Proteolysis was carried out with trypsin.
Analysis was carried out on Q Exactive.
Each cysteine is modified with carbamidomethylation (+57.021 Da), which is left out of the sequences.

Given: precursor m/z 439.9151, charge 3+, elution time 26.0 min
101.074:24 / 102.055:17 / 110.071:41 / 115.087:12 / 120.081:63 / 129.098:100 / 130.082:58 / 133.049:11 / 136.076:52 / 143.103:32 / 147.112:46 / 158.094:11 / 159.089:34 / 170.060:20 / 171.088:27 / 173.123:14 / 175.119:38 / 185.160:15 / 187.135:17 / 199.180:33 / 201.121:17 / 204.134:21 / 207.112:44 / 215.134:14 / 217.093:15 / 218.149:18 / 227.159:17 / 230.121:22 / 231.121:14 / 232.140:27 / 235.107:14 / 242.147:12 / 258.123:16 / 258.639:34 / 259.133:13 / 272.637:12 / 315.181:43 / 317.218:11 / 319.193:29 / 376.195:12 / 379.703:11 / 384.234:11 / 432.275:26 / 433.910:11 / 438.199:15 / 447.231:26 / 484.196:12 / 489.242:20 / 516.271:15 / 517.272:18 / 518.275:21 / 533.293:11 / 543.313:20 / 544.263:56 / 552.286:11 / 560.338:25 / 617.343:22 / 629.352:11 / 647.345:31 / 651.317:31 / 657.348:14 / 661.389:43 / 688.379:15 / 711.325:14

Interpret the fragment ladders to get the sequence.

At charge 3+, a precursor m/z of 439.9151 gives a neutral mass of 1316.723 Da.

We read the y series from the C-terminus, starting from water plus a proton (19.018):
y1 147.112: +128.094 = K
y2 218.149: +71.037 = A
y3 319.193: +101.044 = T
y4 432.275: +113.082 = L/I
y5 560.338: +128.063 = Q
y6 661.389: +101.051 = T
Subtract the last y ion from the whole peptide (MH+): 656.34 = a stretch of undetermined residues

b ions, from the N-terminus, starting at a proton (1.007):
b ion 384.234: +383.227 = a stretch of undetermined residues
b ion 544.263: +160.029 = C(+57.02)
b ion 657.348: +113.085 = L/I

Partial sequence: {383.227}CLTQLTAK. L = Leu or Ile.

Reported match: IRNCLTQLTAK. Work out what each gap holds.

IRN accounts for the 383.227 gap (calc. 383.228).
The peptide's calculated mass is 1316.723 Da.

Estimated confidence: high, 99%
Annotation:
m/z 544.263: b4
m/z 147.112: y1
m/z 661.389: y6
m/z 319.193: y3
m/z 432.275: y4
m/z 560.338: y5
m/z 543.313: y5-NH3
m/z 218.149: y2
m/z 201.121: y2-NH3
m/z 516.271: a4
m/z 657.348: b5
m/z 272.637: b4^2+
m/z 379.703: b6^2+
m/z 384.234: b3
m/z 433.910: precursor-H2O^3+
m/z 629.352: a5